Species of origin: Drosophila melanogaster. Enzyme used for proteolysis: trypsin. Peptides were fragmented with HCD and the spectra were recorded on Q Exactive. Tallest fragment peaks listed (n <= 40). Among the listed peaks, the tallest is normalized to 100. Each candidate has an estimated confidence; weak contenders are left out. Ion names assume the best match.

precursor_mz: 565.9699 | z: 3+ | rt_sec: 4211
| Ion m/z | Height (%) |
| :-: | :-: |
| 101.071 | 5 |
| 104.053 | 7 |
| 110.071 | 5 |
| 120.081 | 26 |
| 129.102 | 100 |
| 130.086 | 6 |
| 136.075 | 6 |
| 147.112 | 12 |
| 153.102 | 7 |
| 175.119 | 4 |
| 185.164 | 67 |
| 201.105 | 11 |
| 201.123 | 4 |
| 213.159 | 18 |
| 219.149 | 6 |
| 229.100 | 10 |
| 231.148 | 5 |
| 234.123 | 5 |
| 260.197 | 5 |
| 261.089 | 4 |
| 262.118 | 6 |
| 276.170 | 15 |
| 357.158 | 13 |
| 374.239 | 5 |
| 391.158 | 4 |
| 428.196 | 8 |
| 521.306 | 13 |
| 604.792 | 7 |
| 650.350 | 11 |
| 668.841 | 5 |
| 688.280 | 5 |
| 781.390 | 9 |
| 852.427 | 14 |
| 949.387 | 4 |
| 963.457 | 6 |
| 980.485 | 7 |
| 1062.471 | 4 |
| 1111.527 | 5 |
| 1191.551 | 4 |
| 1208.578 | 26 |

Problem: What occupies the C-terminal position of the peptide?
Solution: K, that is, lysine.

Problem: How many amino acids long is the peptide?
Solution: The peptide has 14 residues.

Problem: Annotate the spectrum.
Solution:
y1 +K: 147.11
y2 +I: 260.20
y3 +N: 374.24
y4 +F: 521.31
y5 +E: 650.35
y6 +M: 781.39
y7 +A: 852.43
y8 +Q: 980.49
y9 +M: 1111.53
y10 +P: 1208.58
y10++: 604.79
y11++ +K: 668.84
b2 +IV: 213.16
y1-H2O: 129.10
y1-NH3: 130.09
y8-NH3: 963.46
y10-NH3: 1191.55
a2: 185.16
internal PM-CO: 201.11
internal PM: 229.10
internal FN-CO: 234.12
internal ME: 261.09
internal FN: 262.12
internal FK: 276.17
internal PMQ: 357.16
internal EFN: 391.16
internal PMQA: 428.20
internal PMQAME: 688.28
imm(Q): 101.07
imm(M): 104.05
imm(F): 120.08

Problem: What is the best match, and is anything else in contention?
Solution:
#1 IVFKPMQAMEFNIK (confident, 99%)